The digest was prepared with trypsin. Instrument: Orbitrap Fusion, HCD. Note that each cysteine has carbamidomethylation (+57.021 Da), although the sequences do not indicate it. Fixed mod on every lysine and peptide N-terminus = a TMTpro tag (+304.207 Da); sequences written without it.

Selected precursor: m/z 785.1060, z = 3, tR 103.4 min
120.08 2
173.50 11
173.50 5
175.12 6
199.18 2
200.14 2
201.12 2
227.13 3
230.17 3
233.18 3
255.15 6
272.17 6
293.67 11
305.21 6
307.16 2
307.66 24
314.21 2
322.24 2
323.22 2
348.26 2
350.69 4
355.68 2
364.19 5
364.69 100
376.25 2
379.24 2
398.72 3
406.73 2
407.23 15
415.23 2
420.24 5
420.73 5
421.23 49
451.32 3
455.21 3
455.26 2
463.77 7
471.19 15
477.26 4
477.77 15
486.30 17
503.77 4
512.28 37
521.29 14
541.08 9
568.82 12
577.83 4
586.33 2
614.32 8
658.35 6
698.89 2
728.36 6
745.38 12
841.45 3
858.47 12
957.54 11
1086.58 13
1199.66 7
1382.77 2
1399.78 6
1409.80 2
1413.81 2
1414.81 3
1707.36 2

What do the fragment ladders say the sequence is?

Charge 3+ and m/z 785.1060 put the neutral mass of the precursor at 2352.296 Da.

y ladder, starting at 19.018 for water plus a proton, read from the C-terminus:
y1 175.12: +156.10 = R
y2 272.17: +97.05 = P
y4 486.30: +214.13 = tentatively L/I + T, order unknown
y6 658.35: +172.05 = tentatively D + G, order unknown
y7 745.38: +87.03 = S
y8 858.47: +113.09 = L/I
y9 957.54: +99.07 = V
y10 1086.58: +129.04 = E
y11 1199.66: +113.08 = L/I
y13 1399.78: +200.12 = tentatively L/I + S, or T + V, order unknown
Remainder from the last y ion to MH+: 953.52 = an unresolved gap

With a proton (1.007) as the starting point, the b ladder from the N-terminus reads:
b1 420.24: +419.23 = D with the terminal +304.21
b2 477.26: +57.02 = G
b3 614.32: +137.06 = H
b4 728.36: +114.04 = N
b5 841.45: +113.09 = L/I

The complement of y 1399.78 lies 113.08 from b 841.45: L/I

That gives DGHNLL{200.12}LEVLS{172.05}{214.13}PR; these steps do not settle the rest. Each L may be isoleucine.

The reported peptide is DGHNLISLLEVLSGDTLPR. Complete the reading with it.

Gap 200.12 -> SL (200.116)
Gap 172.05 -> GD (172.048)
Gap 214.13 -> TL (214.132)
The whole peptide comes to 2352.297 Da, against 2352.296 measured.

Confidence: very high, 99%
Matched peaks:
- 175.12: y1 +R
- 272.17: y2 +P
- 486.30: y4 +TL
- 658.35: y6 +GD
- 745.38: y7 +S
- 858.47: y8 +L
- 957.54: y9 +V
- 1086.58: y10 +E
- 1199.66: y11 +L
- 1399.78: y13 +SL
- 420.24: b1 +D
- 477.26: b2 +G
- 614.32: b3 +H
- 307.66: b3^2
- 728.36: b4 +N
- 364.69: b4^2
- 841.45: b5 +L
- 421.23: b5^2
- 477.77: b6^2 +I
- 521.29: b7^2 +S
- 577.83: b8^2 +L
- 698.89: b10^2 +LE
- 255.15: y2-NH3
- 355.68: b4-H2O^2
- 512.28: b7-H2O^2
- 568.82: b8-H2O^2
- 586.33: a3
- 201.12: int(IS)
- 314.21: int(LIS)
- 305.21: whole tag